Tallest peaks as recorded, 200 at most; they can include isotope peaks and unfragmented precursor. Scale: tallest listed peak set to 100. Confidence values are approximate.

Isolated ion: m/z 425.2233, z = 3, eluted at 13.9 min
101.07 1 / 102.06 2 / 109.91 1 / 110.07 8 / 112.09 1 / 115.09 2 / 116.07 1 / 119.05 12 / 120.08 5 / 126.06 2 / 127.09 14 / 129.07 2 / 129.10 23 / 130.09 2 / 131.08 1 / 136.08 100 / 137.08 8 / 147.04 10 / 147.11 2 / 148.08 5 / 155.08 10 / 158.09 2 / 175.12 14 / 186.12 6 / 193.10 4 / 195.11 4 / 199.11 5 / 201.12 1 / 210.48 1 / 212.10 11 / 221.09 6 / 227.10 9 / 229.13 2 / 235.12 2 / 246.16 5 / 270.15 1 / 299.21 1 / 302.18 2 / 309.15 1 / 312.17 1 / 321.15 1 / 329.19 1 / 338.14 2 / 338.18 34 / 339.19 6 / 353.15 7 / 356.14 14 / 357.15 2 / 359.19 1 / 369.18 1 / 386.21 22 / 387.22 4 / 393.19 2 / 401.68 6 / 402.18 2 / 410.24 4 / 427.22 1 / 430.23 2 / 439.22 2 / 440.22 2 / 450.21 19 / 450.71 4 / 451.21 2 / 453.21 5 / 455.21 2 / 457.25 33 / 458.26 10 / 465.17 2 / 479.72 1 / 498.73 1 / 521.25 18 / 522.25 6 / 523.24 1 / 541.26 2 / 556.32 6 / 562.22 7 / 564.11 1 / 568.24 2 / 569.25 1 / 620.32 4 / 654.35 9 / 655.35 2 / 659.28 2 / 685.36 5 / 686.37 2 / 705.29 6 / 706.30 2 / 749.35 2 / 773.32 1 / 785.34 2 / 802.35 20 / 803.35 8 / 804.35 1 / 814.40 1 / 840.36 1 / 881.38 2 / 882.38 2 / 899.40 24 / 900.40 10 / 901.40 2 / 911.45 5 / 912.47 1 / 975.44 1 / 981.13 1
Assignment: LGKPEEVAGM(ox)AR (90%)
Monoisotopic mass: 1272.6496 Da
Mass error: -1.2 ppm
Explained intensity: 28%
Bonds covered: 8 of 11
Source protein: 3-oxoacyl-[acyl-carrier-protein] reductase (FABG, B7G1R8)
Position in protein: 216-227
Taxon: Phaeodactylum tricornutum
Observed mass: 1272.648 Da
Order not fixed by the main ion series: L1-K3, P4-E5
Peak assignments:
102.06,imm. E
112.09,imm. R-NH3
158.09,y1-NH3
175.12,y1
229.13,y2-NH3
246.16,y2
299.21,b3
329.19,y3-CH4SO
386.21,y4-CH4SO
387.22,y4-CH4SO isotope
393.19,y3
450.21,y4
451.21,y4 isotope
457.25,y5-CH4SO
458.26,y5-CH4SO isotope
479.72,y9-NH3++
521.25,y5
522.25,y5 isotope
541.26,b11-H2O++
556.32,y6-CH4SO
620.32,y6
654.35,b6
655.35,b6 isotope
685.36,y7-CH4SO
749.35,y7
814.40,y8-CH4SO
911.45,y9-CH4SO
975.44,y9

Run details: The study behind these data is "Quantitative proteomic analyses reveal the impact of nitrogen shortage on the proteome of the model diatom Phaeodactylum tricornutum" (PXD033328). organism=Phaeodactylum tricornutum. Conditions of this sample: strain: Pt1 CCMP2561; material: cells; time: 7 days. The digesting enzyme was trypsin. Acquisition details: instrument Q Exactive HF, fragmentation HCD.